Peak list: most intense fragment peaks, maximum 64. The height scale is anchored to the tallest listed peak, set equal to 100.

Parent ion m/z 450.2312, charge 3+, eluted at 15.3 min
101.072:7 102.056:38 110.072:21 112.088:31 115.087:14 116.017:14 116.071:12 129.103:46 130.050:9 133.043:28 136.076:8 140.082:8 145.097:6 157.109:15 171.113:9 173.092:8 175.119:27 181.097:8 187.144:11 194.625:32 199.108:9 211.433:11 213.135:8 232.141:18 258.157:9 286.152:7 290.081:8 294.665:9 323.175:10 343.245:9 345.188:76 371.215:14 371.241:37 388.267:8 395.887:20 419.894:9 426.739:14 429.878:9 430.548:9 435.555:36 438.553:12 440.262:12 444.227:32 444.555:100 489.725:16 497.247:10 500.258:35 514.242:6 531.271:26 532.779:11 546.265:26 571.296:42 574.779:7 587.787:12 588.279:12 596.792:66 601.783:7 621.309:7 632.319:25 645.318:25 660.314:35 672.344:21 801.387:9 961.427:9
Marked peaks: 175.119 (y1 +R) | 232.141 (y2 +G) | 194.625 (y3²⁺ +R) | 294.665 (y5²⁺ +AE) | 345.188 (y6²⁺ +T) | 489.725 (y8²⁺ +C(cam)E) | 546.265 (y9²⁺ +I) | 596.792 (y10²⁺ +T) | 258.157 (b2 +RT) | 371.241 (b3 +I) | 531.271 (b4 +C(cam)) | 660.314 (b5 +E) | 587.787 (b10²⁺) | 157.109 (y1-H2O) | 371.215 (y3-NH3) | 500.258 (y4-NH3) | 571.296 (y5-NH3) | 286.152 (y5-NH3²⁺) | 672.344 (y6-NH3) | 801.387 (y7-NH3) | 588.279 (y10-NH3²⁺) | 514.242 (b4-NH3) | 343.245 (a3) | 632.319 (a5) | 444.227 (parent-H2O³⁺) | 444.555 (parent-NH3³⁺) | 145.097 (int(TA-CO)) | 173.092 (int(TA)) | 290.081 (int(C(cam)E)) | 102.056 (E immonium) | 112.088 (R-NH3 immonium) | 133.043 (C(cam) immonium)
Best hit: RTIC(cam)ETAERGR (0.99)
Precursor error: +3.0 ppm; Matched intensity: 67%; Peptide ends: one end was not made by the enzyme; Residues the ladder does not order: A7-E8

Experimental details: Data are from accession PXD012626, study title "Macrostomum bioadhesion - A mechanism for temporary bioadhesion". The sample originates from Macrostomum lignano. Sample details: strain: DV1; material: tail tissue; extract: deglycosylated. Proteins were digested with Lys-N. MS2 spectra: HCD, acquired on Q Exactive.